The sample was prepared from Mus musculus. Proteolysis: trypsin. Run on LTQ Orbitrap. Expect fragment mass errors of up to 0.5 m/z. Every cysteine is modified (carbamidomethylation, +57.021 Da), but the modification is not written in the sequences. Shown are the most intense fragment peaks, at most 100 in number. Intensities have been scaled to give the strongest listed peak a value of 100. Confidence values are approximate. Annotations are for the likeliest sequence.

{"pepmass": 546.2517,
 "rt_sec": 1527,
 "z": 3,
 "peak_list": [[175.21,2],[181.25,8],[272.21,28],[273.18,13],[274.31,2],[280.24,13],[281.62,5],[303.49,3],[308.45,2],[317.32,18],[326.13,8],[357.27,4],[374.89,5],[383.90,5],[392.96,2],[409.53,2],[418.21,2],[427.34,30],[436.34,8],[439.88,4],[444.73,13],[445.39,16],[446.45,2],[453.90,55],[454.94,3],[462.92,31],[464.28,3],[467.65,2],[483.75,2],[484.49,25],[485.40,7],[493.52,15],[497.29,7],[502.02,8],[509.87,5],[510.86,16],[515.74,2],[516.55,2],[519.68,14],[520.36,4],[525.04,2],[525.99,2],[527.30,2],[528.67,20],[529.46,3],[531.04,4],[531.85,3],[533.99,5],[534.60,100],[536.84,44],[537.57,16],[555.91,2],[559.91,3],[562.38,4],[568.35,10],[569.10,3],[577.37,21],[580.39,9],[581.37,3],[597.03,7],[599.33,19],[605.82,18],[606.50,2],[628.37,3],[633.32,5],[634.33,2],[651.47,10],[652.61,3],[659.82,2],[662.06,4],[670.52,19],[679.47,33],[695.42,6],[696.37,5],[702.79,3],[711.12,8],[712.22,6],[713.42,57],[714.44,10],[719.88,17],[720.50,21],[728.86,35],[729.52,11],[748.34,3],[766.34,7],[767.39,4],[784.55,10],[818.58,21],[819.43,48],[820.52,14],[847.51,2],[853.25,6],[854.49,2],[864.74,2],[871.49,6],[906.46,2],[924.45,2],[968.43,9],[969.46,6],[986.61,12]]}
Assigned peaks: 181.25 y1, 280.24 y2, 427.34 y3, 484.49 y4, 599.33 y5, 713.42 y6, 784.55 y7, 871.49 y8, 436.34 y8^2+, 986.61 y9, 580.39 b6, 651.47 b7, 326.13 b7^2+, 766.34 b8, 924.45 b10, 462.92 b10^2+, 519.68 b11^2+, 577.37 b12^2+, 605.82 b13^2+, 679.47 b14^2+, 728.86 b15^2+, 695.42 y6-H2O, 633.32 b7-H2O, 748.34 b8-H2O, 453.90 b10-H2O^2+, 510.86 b11-H2O^2+, 568.35 b12-H2O^2+, 670.52 b14-H2O^2+, 719.88 b15-H2O^2+, 485.40 y4 M+1, 652.61 b7 M+1, 714.44 y6 M+1
Interpretation: HSGPNSADSANDGFVR(+6.02) (confident, 99%)
Explained intensity: 47%; Bond coverage: 10 of 15; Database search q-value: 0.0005; Protein: Heterogeneous nuclear ribonucleoprotein F (Hnrnpf, Q9Z2X1); Residues: 99-114; Residues the ladder does not order: H1-S6